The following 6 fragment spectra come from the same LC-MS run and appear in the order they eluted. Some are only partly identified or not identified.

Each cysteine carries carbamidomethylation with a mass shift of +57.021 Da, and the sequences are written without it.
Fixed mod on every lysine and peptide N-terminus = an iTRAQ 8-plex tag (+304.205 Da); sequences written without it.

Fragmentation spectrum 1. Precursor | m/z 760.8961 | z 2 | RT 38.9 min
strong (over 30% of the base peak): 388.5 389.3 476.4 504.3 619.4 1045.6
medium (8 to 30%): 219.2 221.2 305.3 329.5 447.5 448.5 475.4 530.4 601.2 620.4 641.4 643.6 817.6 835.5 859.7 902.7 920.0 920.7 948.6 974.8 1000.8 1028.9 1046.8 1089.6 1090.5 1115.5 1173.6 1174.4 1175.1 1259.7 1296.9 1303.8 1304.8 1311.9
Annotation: none
Best match: unidentified
Precursor neutral mass: 1519.778 Da

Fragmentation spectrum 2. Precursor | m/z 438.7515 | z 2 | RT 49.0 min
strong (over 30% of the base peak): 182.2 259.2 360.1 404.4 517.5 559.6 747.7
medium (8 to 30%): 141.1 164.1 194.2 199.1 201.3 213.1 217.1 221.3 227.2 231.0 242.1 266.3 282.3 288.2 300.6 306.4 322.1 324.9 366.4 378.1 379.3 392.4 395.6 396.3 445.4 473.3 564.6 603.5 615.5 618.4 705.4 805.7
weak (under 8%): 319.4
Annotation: none
Best match: unknown
Precursor neutral mass: 875.488 Da

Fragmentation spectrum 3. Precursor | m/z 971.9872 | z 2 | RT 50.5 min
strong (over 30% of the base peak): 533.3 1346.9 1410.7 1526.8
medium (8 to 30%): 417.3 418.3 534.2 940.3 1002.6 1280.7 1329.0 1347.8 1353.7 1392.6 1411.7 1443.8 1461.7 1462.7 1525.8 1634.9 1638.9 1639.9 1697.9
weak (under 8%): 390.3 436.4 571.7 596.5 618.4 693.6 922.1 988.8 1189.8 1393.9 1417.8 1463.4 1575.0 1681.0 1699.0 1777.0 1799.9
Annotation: none
Best match: no confident match
Precursor neutral mass: 1941.960 Da

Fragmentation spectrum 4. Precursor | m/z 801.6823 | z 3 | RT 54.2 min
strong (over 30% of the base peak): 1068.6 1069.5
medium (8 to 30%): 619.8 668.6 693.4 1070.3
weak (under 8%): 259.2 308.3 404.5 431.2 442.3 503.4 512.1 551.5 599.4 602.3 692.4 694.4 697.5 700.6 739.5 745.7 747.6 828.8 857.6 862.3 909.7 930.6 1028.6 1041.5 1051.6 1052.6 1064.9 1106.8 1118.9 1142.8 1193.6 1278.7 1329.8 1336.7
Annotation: 619.8 is b(8)++, 692.4 is b(3)-NH3+, 668.6 is y(12)++ or b(9)++
Best match: M(+15.99)EQEDNLGVCADQSSEDR
Est. probability: 55%
Precursor neutral mass: 2402.025 Da

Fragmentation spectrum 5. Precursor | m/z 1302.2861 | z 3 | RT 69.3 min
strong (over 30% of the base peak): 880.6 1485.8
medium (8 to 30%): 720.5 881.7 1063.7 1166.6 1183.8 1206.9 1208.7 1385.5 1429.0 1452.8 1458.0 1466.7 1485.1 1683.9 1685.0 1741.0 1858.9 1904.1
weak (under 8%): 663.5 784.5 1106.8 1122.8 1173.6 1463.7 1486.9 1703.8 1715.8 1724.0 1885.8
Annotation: 720.5 is y(4)+, 880.6 is y(5)+, 1106.8 is y(7)+, 1183.8 is b(8)+, 1485.1 is b(11)+, 1683.9 is b(13)+, 1741.0 is b(14)+, 1904.1 is b(15)+, 1466.7 is b(11)-H2O+, 1724.0 is b(14)-NH3+, 1166.6 is b(8)-NH3+ or y(19)-H2O++, 881.7 is y(5)+ isotope
Best match: NYDGDVQSDSVAQGYGSLGM(+15.99)M(+15.99)TSVLICPDGK
Est. probability: 90%
Mods: oxidation on M20 and oxidation on M21
Formula: C150[13C]14H262N42[15N]2O59S3
Backbone bonds with an ion: 8 of 30
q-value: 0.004
Precursor neutral mass: 3903.836 Da
Order taken from the database: N1-S8, D9-V11, A12-Q13, G16-V24, P28-K31

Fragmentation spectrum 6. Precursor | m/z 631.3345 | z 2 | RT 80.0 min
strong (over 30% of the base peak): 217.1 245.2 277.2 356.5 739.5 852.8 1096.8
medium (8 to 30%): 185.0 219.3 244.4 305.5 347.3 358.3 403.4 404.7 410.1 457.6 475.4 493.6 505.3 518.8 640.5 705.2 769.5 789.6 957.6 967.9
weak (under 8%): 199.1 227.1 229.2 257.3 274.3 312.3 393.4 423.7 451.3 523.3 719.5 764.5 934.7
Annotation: none
Best match: not identified
Precursor neutral mass: 1260.654 Da

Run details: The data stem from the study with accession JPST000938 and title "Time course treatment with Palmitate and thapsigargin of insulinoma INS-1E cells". Taxonomy: Rattus rattus. Sample conditions: material: INS-1E insulinoma cells; strain: INS-1E. Protein digestion was performed with trypsin. Acquired on LTQ Orbitrap Velos with CID. Fragments were measured at unit resolution, so match them within 0.5 m/z.